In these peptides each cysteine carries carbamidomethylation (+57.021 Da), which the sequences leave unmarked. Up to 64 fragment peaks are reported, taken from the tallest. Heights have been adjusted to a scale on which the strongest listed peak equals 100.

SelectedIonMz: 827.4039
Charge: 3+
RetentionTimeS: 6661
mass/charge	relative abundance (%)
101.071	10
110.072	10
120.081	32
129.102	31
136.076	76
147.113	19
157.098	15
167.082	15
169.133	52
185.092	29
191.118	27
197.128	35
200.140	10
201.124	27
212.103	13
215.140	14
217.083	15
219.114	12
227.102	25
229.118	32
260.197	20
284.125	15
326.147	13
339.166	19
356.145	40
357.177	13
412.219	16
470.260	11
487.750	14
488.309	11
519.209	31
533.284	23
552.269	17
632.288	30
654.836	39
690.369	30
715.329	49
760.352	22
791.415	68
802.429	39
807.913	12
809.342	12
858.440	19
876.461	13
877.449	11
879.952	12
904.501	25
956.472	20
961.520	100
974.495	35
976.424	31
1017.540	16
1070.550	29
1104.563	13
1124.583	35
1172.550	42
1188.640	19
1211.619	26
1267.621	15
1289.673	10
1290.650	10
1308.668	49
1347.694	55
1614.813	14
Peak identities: y1 147.113, y8 802.429, y13 1290.650, b3 357.177, b4 470.260, y1-18 129.102, y3-18(2+) 157.098, y11-18 1070.550, b3-18 339.166, a2 215.140, immonium F 120.081
Peptide: ELNLIDFDDDTTANTPSVTSPSK [0.85] or another sequence or form [0.15]
Modified residues: none; Intensity explained: 14%; Bond coverage: 5 of 22; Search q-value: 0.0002; Observed mass: 2479.190 Da; Residues whose order the peaks leave open: E1-N3, I5-D10, T11-T15, P16-S22

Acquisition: For digestion, trypsin was used. Precursor fragmentation: HCD.